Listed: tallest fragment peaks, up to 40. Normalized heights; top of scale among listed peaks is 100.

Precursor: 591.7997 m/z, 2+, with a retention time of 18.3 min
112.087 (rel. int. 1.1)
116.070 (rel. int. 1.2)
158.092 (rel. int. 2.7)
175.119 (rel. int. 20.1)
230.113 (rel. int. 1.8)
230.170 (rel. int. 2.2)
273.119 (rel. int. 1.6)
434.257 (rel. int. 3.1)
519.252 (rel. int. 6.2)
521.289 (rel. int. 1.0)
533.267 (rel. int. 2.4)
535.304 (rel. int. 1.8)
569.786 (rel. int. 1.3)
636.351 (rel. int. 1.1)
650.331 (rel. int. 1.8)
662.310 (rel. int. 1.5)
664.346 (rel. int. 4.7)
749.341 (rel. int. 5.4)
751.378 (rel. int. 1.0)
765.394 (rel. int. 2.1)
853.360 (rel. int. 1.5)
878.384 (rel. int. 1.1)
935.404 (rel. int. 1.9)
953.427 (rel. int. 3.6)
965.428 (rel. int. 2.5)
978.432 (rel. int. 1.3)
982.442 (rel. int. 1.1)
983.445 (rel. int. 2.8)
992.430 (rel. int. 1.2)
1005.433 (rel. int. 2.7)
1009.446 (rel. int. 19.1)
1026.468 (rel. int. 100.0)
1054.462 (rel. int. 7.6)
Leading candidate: (+304.21)-ETETQDR, very likely, 95%
Modifications: a TMTpro tag on the N-terminus
Precursor mass error: -0.0 ppm
Backbone bonds with an ion: 5 of 6
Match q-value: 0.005
From protein: Sphingomyelin phosphodiesterase 2 (Smpd2, O70572)
Measured neutral mass: 1181.585 Da
Residues whose order the peaks leave open: Q5-D6
Fragment assignments:
112.087 (rel. int. 1.1) Imm-R-NH3
116.070 (rel. int. 1.2) ?
158.092 (rel. int. 2.7) y1-NH3
175.119 (rel. int. 20.1) y1
230.113 (rel. int. 1.8) ?
230.170 (rel. int. 2.2) ?
273.119 (rel. int. 1.6) y2-NH3
434.257 (rel. int. 3.1) b1
519.252 (rel. int. 6.2) y4
521.289 (rel. int. 1.0) ?
533.267 (rel. int. 2.4) ?
535.304 (rel. int. 1.8) b2
569.786 (rel. int. 1.3) ?
636.351 (rel. int. 1.1) a3
650.331 (rel. int. 1.8) ?
662.310 (rel. int. 1.5) ?
664.346 (rel. int. 4.7) b3
749.341 (rel. int. 5.4) y6
751.378 (rel. int. 1.0) ?
765.394 (rel. int. 2.1) b4
853.360 (rel. int. 1.5) ?
878.384 (rel. int. 1.1) ?
935.404 (rel. int. 1.9) ?
953.427 (rel. int. 3.6) ?
965.428 (rel. int. 2.5) ?
978.432 (rel. int. 1.3) ?
982.442 (rel. int. 1.1) ?
983.445 (rel. int. 2.8) ?
992.430 (rel. int. 1.2) ?
1005.433 (rel. int. 2.7) ?
1009.446 (rel. int. 19.1) ?
1026.468 (rel. int. 100.0) ?
1054.462 (rel. int. 7.6) ?
Likely also present: (+304.21)-SEETQER, charge 2, m/z 591.80; its peaks: 521.289 [b2], 533.267 [y4], 650.331 [b3], 662.310 [y5], 751.378 [b4]

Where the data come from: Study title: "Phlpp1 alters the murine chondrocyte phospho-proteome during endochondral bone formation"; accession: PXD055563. The sample was taken from Mus musculus. Conditions of this sample: material: chondrocytes; extract: total protein (unenriched); fraction: 02. Peptides were generated by digestion with trypsin. Mass spectrometer: Orbitrap Fusion Lumos.